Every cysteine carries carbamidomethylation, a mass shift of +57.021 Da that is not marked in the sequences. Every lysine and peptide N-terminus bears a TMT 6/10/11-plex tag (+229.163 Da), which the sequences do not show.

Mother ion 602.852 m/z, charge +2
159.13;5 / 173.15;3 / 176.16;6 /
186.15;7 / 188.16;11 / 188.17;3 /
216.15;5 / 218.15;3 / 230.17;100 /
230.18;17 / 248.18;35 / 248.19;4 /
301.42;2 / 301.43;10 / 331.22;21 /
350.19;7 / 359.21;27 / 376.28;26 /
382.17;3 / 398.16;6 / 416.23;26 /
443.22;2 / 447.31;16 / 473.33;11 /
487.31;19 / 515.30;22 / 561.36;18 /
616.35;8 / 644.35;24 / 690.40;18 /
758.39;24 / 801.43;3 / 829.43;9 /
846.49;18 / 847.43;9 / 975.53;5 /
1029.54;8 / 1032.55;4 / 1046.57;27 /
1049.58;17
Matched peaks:
mz,ion
376.28,y1
447.31,y2
561.36,y3
690.40,y4
846.49,y6
359.21,b1
416.23,b2
515.30,b3
644.35,b4
758.39,b5
829.43,b6
331.22,a1
487.31,a3
616.35,a4
801.43,a6
230.17,tag ion
Candidate peptides: {"EGVQ[+0.9840]NAK": "99%"}
Mods: deamidation on Q4
Molecular formula: C46[13C]8H91N11[15N]2O17
Theoretical neutral mass: 1203.6865 Da
Bond coverage: 6 of 6
Source protein: Hexokinase-1 (Hk1, P17710)
Taxon: Mus musculus
Residues the ladder does not order: none

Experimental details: Sample from Mus musculus. Conditions of this sample: run type: fraction series; material: hippocampus; time: 12 months of age; extract: RIPA-insoluble fraction (8 M urea, 2% SDS); tmt mix: wild type and N40K transgenic; fraction: 25. Cleavage enzyme: trypsin. Data were collected with HCD fragmentation on Q Exactive HF.